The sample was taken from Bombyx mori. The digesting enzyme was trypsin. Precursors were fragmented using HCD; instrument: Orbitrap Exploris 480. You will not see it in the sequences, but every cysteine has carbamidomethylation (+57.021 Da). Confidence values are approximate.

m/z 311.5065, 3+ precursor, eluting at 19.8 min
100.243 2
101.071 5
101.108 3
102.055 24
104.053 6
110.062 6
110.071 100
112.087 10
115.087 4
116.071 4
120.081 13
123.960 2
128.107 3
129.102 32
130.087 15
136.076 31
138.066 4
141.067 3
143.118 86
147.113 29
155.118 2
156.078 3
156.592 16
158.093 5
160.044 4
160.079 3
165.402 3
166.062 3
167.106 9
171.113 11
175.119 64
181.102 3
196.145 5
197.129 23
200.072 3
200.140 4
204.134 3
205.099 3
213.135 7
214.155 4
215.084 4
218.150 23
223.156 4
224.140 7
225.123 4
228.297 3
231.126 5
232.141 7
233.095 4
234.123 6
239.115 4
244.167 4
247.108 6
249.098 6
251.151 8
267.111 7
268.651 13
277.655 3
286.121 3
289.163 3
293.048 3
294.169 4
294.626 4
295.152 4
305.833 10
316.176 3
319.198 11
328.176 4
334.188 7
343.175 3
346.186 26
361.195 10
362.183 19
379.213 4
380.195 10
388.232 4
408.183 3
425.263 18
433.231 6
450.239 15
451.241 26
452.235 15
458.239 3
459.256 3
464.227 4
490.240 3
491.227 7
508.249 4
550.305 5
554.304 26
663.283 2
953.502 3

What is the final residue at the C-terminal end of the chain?
R, arginine.

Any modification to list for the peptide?
Negative.

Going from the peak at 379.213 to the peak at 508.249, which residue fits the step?
Here the gap is 129.036, a match for glutamate (E) with its residue mass of 129.043.

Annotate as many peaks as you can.
101.071 = a1, 102.055 = imm E, 110.071 = imm H, 112.087 = imm R-NH3, 156.592 = y2++, 158.093 = y1-NH3, 175.119 = y1, 181.102 = b3-H2O++, 213.135 = y3++, 214.155 = a2, 224.140 = b2-H2O, 225.123 = b2-NH3, 231.126 = y5+++, 268.651 = y4-H2O++, 277.655 = y4++, 294.169 = y2-H2O, 295.152 = y2-NH3, 305.833 = prec-NH3+++, 346.186 = y5++, 361.195 = b3-H2O, 362.183 = b3-NH3, 379.213 = b3, 380.195 = internal LHE, 425.263 = y3, 490.240 = b4-H2O, 491.227 = b4-NH3, 508.249 = b4, 554.304 = y4

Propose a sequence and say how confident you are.
#1 QLHELHR 99%